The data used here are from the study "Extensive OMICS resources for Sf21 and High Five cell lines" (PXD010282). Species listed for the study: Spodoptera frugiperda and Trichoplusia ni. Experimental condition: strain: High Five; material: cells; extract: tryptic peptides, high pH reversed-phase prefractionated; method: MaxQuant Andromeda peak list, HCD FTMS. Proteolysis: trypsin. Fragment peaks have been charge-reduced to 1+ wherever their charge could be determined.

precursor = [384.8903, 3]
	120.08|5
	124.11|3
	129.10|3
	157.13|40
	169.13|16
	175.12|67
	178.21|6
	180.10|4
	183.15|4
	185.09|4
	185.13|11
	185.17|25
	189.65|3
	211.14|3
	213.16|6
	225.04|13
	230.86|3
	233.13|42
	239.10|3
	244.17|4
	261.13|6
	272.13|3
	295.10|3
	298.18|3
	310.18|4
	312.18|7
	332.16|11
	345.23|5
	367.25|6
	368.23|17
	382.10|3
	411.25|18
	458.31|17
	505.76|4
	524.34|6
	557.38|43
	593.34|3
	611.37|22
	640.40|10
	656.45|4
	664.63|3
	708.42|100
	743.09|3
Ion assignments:
m/z 175.12: y1
m/z 312.18: y2
m/z 411.25: y3
m/z 524.34: y4
m/z 611.37: y5
m/z 708.42: y6
m/z 185.13: b2
m/z 332.16: b3
m/z 157.13: a2
m/z 183.15: int(LP-CO)
m/z 185.09: int(PS)
m/z 185.17: int(IV-CO)
m/z 211.14: int(LP)
m/z 213.16: int(IV)
m/z 233.13: int(IM(+15.99)-CO)
m/z 261.13: int(IM(+15.99))
Best hit: AIM(+15.99)LPSIVHR
ID confidence: 99%
Calculated monoisotopic mass: 1151.6485 Da
Precursor error: +0.5 ppm
Share of listed intensity explained: 66%
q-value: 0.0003
Precursor neutral mass: 1151.649 Da
Residues whose order the peaks leave open: A1-I2